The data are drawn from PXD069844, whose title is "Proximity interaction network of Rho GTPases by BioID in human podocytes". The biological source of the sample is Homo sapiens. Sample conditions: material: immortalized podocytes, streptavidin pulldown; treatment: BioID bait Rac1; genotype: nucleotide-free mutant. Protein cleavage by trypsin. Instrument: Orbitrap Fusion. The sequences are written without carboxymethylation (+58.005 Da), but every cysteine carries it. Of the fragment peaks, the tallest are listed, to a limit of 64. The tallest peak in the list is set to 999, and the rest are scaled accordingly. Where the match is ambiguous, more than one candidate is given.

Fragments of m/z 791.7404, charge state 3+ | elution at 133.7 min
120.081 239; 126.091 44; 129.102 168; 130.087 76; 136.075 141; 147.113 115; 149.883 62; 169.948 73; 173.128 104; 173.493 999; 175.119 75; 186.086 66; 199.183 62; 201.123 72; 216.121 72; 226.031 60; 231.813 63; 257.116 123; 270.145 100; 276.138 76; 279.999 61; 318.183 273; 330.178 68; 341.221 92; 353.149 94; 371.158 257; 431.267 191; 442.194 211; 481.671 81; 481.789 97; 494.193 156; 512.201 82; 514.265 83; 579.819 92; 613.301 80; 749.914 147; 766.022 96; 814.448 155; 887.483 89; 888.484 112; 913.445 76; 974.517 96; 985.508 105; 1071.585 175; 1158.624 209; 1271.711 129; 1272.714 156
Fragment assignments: y1 = 147.113 | y8 = 974.517 | y9 = 1071.585 | y10 = 1158.624 | y10^2 = 579.819 | y11 = 1271.711 | y14^2 = 749.914 | y16^2 = 887.483 | b2 = 257.116 | b3 = 371.158 | b4 = 442.194 | y1-H2O = 129.102 | y1-NH3 = 130.087 | b3-H2O = 353.149 | b5-NH3 = 512.201 | internal GAVI = 341.221 | immonium F = 120.081 | immonium Y = 136.075 | y11 isotope = 1272.714
Sequences that fit:
#1 (fo)-LDNASAFQGAVISPHYDSLLVK | 0.40
#2 other | 0.60
Precursor neutral mass: 2372.199 Da